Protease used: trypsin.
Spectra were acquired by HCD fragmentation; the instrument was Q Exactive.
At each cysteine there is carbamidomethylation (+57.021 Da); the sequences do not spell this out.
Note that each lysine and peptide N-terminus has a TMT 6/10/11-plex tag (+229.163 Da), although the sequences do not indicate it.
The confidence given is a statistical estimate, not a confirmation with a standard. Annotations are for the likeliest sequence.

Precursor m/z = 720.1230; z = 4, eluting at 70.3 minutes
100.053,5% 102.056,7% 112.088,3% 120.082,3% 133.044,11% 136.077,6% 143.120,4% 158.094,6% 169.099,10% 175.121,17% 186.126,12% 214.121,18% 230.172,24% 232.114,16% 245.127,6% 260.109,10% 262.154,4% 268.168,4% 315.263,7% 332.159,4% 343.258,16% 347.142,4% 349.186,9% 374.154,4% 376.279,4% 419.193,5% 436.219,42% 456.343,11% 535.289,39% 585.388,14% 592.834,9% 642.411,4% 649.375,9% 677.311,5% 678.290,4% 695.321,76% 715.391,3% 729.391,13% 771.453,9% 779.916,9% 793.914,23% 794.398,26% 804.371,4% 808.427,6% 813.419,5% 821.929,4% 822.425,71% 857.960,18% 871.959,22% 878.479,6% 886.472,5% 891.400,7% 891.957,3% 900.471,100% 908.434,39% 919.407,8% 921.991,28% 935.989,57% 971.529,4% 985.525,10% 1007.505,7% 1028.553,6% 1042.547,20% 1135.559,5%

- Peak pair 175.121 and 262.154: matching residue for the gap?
  The distance between the peaks is 87.033, which fits the residue mass of serine (S), 87.032.

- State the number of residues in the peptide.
  It contains 24 residues.

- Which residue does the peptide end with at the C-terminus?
  Residue: arginine (R).

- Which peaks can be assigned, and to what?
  [(175.121, "y1"), (262.154, "y2"), (349.186, "y3"), (436.219, "y4"), (535.289, "y5"), (695.321, "y6"), (908.434, "y8"), (1007.505, "y9"), (1135.559, "y11"), (343.258, "b1"), (456.343, "b2"), (585.388, "b3"), (642.411, "b4"), (771.453, "b5"), (1028.553, "b7"), (592.834, "b8(2+)"), (649.375, "b9(2+)"), (729.391, "b10(2+)"), (793.914, "b11(2+)"), (822.425, "b12(2+)"), (871.959, "b13(2+)"), (900.471, "b14(2+)"), (935.989, "b15(2+)"), (985.525, "b16(2+)"), (1042.547, "b17(2+)"), (158.094, "y1-NH3"), (245.127, "y2-NH3"), (332.159, "y3-NH3"), (419.193, "y4-NH3"), (677.311, "y6-H2O"), (678.290, "y6-NH3"), (891.400, "y8-NH3"), (813.419, "b12-H2O(2+)"), (891.957, "b14-NH3(2+)"), (315.263, "a1"), (186.126, "internal-VN-CO"), (214.121, "internal-VN"), (232.114, "internal-VC-CO"), (260.109, "internal-VC"), (347.142, "internal-CVS"), (374.154, "internal-NVC"), (102.056, "E immonium"), (112.088, "R-NH3 immonium"), (133.044, "C(cam) immonium"), (230.172, "tag ion")]

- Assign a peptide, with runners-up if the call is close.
  LLEGEEQRLCEGVGAVNVCVSSSR (prob. 0.99)

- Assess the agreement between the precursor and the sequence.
  m/z (calc) = 720.1154; error = +10.6 ppm.

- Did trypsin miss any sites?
  Missed sites: 1, after R8.